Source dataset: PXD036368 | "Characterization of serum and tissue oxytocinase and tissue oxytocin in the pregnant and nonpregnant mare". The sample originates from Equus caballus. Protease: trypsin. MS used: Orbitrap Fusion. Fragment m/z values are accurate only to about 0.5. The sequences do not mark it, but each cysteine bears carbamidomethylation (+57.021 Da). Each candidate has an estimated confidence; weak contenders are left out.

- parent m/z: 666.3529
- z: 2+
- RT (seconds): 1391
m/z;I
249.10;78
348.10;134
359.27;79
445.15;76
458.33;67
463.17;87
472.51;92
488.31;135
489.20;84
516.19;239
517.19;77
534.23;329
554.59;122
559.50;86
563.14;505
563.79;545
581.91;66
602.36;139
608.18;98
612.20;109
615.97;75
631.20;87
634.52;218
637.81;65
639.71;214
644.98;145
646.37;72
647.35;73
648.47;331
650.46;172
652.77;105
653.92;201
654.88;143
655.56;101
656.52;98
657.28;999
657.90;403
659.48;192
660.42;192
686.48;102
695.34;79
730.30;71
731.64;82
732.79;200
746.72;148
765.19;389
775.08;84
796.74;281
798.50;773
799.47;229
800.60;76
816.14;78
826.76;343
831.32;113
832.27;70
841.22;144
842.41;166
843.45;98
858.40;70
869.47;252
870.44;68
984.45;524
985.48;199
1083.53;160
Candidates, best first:
1. M[+15.9949]TVDAPVGSVALR, high, 99%
Modifications: oxidation on M1 | Molecular formula: C56H98N16O19S | Monoisotopic mass: 1330.6915 Da | Share of listed intensity explained: 39% | Source protein: Regucalcin (RGN, A0A9L0TQU8) | Taxon: Equus caballus | Residues whose order the peaks leave open: M1-T2, G8-S9, A11-R13
Fragment assignments: 359.27 y3+; 458.33 y4+; 602.36 y6+; 798.50 y8+; 869.47 y9+; 984.45 y10+; 1083.53 y11+; 249.10 b2+; 348.10 b3+; 463.17 b4+; 534.23 b5+; 631.20 b6+; 730.30 b7+; 445.15 b4-H2O+; 516.19 b5-H2O+; 657.28 precursor-H2O++; 517.19 b5-H2O+ M+1; 799.47 y8+ M+1; 870.44 y9+ M+1; 985.48 y10+ M+1